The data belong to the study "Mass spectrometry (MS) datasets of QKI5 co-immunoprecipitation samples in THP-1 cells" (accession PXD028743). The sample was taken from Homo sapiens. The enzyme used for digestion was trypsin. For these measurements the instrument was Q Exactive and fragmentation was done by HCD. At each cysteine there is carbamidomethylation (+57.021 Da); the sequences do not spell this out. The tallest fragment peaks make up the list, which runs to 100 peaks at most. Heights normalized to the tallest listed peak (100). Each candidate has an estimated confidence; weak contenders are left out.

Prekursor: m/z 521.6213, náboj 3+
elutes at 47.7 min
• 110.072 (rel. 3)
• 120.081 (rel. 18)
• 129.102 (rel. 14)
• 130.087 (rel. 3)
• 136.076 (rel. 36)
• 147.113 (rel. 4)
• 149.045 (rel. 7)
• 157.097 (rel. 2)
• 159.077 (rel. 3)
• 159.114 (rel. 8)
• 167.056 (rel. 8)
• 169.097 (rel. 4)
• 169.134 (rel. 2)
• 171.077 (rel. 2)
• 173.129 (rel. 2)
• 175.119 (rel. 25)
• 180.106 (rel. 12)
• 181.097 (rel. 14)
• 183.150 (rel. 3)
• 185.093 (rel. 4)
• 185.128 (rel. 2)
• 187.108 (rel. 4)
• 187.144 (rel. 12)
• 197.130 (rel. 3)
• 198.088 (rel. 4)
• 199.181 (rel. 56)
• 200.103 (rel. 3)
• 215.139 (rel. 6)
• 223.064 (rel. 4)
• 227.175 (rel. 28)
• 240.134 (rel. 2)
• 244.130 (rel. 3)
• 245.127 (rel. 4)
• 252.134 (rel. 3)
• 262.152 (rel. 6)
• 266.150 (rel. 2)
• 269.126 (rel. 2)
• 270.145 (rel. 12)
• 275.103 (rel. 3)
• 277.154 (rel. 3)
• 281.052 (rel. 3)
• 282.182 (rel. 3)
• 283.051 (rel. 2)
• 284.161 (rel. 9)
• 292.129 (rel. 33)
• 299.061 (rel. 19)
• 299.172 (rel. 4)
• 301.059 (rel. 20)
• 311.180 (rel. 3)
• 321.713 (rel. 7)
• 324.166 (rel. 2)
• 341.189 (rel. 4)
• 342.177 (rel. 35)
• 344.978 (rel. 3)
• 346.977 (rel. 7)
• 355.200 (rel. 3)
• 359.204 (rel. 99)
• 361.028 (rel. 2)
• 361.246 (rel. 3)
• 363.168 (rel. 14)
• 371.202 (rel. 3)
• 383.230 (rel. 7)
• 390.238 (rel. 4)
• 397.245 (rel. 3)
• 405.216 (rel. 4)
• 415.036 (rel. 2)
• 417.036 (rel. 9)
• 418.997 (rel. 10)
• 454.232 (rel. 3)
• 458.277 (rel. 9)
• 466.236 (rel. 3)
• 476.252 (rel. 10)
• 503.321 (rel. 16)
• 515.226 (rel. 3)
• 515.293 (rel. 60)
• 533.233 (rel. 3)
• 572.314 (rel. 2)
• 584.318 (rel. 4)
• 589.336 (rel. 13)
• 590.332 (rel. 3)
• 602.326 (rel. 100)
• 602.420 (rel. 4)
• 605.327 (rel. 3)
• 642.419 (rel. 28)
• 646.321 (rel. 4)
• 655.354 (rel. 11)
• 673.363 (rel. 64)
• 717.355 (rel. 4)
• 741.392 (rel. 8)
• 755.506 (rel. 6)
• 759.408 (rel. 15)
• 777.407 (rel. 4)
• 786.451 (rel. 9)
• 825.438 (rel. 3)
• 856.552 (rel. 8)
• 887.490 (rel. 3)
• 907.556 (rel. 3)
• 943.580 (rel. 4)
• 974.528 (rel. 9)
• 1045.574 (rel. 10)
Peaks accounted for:
* 602.326 = y6
* 359.204 = y3
* 515.293 = y5
* 199.181 = a2
* 136.076 = imm Y
* 342.177 = y3-NH3
* 227.175 = b2
* 175.119 = y1
* 129.102 = int(GV-CO)
* 180.106 = y3++
* 187.144 = int(TL-CO)
* 458.277 = y4
* 284.161 = int(VPS)
* 262.152 = y2
* 215.139 = int(TL)
* 390.238 = b3
* 584.318 = y6-H2O
* 245.127 = y2-NH3
* 185.093 = int(PS)
* 159.077 = int(AS)
* 277.154 = int(IY)
* 244.130 = int(SGV)
* 197.130 = int(VP)
* 266.150 = int(VPS-H2O)
* 157.097 = int(GV)
* 169.134 = int(VP-CO)
Match: LIYAASTLQSGVPSR (prob. 0.99)
Chemical formula: C69H115N19O22; Theoretical neutral mass: 1561.8464 Da; Precursor mass error: -2.8 ppm; Explained intensity: 50%; Bond coverage: 8 of 14; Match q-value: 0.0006; Observed mass: 1561.842 Da